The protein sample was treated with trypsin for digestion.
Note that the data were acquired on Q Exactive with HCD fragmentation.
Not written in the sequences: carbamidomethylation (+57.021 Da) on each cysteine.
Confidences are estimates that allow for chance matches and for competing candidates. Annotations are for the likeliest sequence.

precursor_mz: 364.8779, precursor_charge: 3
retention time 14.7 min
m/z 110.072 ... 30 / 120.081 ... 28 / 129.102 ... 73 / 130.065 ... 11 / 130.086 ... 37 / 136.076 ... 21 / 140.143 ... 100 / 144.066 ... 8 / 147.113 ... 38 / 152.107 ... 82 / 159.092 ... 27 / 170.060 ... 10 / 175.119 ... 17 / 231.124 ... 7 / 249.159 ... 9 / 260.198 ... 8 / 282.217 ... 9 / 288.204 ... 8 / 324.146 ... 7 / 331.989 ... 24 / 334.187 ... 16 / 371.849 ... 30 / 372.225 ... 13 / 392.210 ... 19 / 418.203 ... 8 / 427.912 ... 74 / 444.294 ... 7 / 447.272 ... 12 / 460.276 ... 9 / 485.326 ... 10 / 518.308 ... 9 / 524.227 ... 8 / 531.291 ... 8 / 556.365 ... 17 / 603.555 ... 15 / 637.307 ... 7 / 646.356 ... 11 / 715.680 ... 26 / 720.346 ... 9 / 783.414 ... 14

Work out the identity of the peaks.
* 147.113 = y1 +K
* 260.198 = y2 +I
* 460.276 = y4 +EA
* 646.356 = y5 +W
* 783.414 = y6 +H
* 392.210 = y6++
* 447.272 = b3 +LK(+68.03)H
* 129.102 = y1-H2O
* 130.086 = y1-NH3
* 282.217 = a2
* 524.227 = int. HWEA
* 110.072 = imm. H
* 159.092 = imm. W

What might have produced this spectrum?
1) LK(+68.03)HWEAIK - confident

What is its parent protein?
Ribonuclease E (rne, P21513), residues 188 to 195.

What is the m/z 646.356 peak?
Peak m/z 646.356 -> y5: the last 5 residues (WEAIK), charge 1+.